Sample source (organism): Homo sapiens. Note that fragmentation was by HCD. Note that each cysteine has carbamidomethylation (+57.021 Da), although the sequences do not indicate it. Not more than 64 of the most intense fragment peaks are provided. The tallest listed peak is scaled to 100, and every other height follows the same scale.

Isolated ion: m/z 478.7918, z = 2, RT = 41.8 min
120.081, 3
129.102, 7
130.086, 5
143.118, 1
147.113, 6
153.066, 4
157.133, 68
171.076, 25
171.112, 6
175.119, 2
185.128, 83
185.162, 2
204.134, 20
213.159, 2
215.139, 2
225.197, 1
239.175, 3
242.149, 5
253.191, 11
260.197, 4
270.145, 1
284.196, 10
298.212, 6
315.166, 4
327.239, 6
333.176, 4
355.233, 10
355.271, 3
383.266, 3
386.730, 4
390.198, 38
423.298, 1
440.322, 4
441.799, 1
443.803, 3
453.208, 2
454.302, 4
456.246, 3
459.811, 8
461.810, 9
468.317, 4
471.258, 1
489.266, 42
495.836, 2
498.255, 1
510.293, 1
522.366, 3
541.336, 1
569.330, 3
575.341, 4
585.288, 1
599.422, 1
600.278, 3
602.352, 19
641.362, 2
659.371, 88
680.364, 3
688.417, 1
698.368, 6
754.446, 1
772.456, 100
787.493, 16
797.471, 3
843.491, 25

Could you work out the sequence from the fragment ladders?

Precursor m/z = 478.7918, charge = 2+, neutral mass = 955.569 Da.

y series, read from the C-terminus, beginning at water plus a proton (19.018):
y1 147.113: +128.095 = K
y2 204.134: +57.021 = G
y3 333.176: +129.042 = E
y4 390.198: +57.022 = G
y5 489.266: +99.068 = V
y6 602.352: +113.086 = L/I
y7 659.371: +57.019 = G
y8 772.456: +113.085 = L/I
y9 843.491: +71.035 = A
From the final y ion to the full peptide (MH+): 113.09 = L/I

Reading the b ions from the N-terminus, with a proton (1.007) as the start:
b2 185.128: +184.121 = tentatively A + L/I, order unknown
b3 298.212: +113.084 = L/I
b4 355.233: +57.021 = G
b5 468.317: +113.084 = L/I

The match is LALGLVGEGK (calculated mass 955.570 Da). Note that the steps do not separate L from I.

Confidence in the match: 99%
Peaks accounted for: 129.10 [y1-H2O]; 130.09 [y1-NH3]; 143.12 [int. LG-CO]; 147.11 [y1]; 157.13 [a2]; 171.11 [int. LG]; 185.13 [b2]; 204.13 [y2]; 213.16 [int. LV]; 242.15 [int. ALG]; 284.20 [int. LGL]; 298.21 [b3]; 315.17 [y3-H2O]; 327.24 [a4]; 333.18 [y3]; 355.23 [b4]; 383.27 [int. LGLV]; 386.73 [y8 2+]; 390.20 [y4]; 440.32 [a5]; 468.32 [b5]; 471.26 [y5-H2O]; 489.27 [y5]; 602.35 [y6]; 641.36 [y7-H2O]; 659.37 [y7]; 754.45 [y8-H2O]; 772.46 [y8]; 843.49 [y9]